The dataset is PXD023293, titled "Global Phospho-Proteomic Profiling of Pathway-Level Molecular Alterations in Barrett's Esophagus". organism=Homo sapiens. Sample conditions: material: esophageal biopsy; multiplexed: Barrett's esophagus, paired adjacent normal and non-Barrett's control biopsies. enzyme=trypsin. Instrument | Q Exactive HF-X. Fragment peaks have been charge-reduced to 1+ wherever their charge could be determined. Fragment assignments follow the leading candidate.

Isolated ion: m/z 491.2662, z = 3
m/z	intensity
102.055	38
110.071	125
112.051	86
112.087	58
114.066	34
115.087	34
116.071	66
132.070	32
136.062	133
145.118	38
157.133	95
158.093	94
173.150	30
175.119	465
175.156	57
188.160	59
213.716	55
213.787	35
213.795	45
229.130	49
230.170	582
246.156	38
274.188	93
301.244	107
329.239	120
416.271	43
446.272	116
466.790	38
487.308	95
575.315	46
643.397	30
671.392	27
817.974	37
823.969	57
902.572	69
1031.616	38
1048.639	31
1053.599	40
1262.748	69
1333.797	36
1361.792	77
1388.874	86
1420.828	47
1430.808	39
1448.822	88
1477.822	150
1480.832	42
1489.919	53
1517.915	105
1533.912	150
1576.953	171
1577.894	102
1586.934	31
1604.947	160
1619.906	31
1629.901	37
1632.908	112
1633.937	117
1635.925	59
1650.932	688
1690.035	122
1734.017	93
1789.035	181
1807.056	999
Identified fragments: 110.071 -> immonium H, 112.087 -> immonium R-17, 158.093 -> y1-17, 175.119 -> y1, 230.170 -> intact tag, 274.188 -> y2, 301.244 -> a1, 329.239 -> b1, 487.308 -> b3, 643.397 -> a5, 671.392 -> b5
Suggested sequence: [TMT6plex]-VTGPSHFQDVR
Assignment confidence: 95%
Mods: a TMT 6/10/11-plex tag on the N-terminus
Formula: C62[13C]4H103N18[15N]O19
Calculated mass: 1470.7782 Da
Mass error: -1.0 ppm
Share of listed intensity explained: 25%
Protein: NADPH-dependent diflavin oxidoreductase 1 (NDOR1, Q9UHB4)
Position in protein: 219-229